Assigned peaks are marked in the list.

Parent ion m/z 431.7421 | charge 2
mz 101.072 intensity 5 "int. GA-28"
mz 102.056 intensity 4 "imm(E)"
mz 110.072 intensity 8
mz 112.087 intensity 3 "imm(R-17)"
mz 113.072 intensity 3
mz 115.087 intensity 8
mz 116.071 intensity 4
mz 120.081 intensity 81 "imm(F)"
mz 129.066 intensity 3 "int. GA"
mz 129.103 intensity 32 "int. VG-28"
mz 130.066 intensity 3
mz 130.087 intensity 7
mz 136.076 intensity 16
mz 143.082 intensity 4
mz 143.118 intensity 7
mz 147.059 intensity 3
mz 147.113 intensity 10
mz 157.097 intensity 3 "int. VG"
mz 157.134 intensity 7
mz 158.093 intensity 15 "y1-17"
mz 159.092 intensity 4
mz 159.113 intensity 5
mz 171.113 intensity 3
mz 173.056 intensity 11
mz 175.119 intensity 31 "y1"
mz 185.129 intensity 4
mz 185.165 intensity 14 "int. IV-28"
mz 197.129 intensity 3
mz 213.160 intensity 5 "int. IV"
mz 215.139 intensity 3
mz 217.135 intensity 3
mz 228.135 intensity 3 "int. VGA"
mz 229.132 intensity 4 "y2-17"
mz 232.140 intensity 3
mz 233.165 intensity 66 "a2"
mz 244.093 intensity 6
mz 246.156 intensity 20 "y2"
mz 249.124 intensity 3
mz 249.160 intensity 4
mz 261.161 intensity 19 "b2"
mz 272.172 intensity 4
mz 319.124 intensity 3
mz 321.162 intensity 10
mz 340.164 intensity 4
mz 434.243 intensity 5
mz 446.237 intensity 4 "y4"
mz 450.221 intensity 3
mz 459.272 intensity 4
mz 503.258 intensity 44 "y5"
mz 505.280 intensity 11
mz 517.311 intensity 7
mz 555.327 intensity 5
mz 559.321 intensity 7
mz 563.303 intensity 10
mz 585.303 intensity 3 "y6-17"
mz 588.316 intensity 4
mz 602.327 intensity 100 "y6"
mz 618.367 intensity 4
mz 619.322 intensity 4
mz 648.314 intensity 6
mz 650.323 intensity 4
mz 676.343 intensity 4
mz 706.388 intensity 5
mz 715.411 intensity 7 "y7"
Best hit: FIVGAEAR
Certainty: near certain, 99%
PTMs: none; Formula: C39H63N11O11; Error: -1.4 ppm; Bonds covered: 6 of 7; Source protein: Uncharacterized protein (Tb11.01.2550, Q383K1); Organism: Trypanosoma brucei; Precursor neutral mass: 861.470 Da; Order not fixed by the main ion series: A5-E6

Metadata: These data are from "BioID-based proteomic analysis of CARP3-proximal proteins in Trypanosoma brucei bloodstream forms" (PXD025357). The sample is from Trypanosoma brucei. Experimental condition: material: cells; time: bloodstream form. The protein sample was treated with trypsin for digestion. What were the spectra measured on? Q Exactive. Fragment peaks have been charge-reduced to 1+ wherever their charge could be determined.